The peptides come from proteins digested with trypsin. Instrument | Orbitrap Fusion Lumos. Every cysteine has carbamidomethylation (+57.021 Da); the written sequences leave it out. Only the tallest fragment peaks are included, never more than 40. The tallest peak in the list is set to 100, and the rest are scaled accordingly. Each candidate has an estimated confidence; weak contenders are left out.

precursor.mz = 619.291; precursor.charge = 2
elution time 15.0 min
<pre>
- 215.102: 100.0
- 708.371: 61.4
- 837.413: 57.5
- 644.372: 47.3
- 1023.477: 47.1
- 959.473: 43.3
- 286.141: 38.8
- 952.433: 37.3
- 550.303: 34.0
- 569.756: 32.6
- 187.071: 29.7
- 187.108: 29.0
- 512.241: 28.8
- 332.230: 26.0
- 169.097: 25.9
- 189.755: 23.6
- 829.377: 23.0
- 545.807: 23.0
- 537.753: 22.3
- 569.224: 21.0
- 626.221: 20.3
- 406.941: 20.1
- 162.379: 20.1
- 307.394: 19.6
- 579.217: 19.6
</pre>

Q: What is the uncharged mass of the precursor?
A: Result 1236.567 Da; calc: (m/z − 1.00728) × 2.

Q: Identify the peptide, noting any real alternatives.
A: VDADEGTAM[Oxidation]GKK
Match probability: 0.99

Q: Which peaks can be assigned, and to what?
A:
  187.071 int DA
  187.108 a2
  215.102 b2
  286.141 b3
  332.230 y3
  512.241 y10(2+)
  537.753 y11-CH4SO(2+)
  550.303 y5
  569.224 b6-H2O
  569.756 y11(2+)
  644.372 y7-CH4SO
  708.371 y7
  837.413 y8
  952.433 y9
  959.473 y10-CH4SO
  1023.477 y10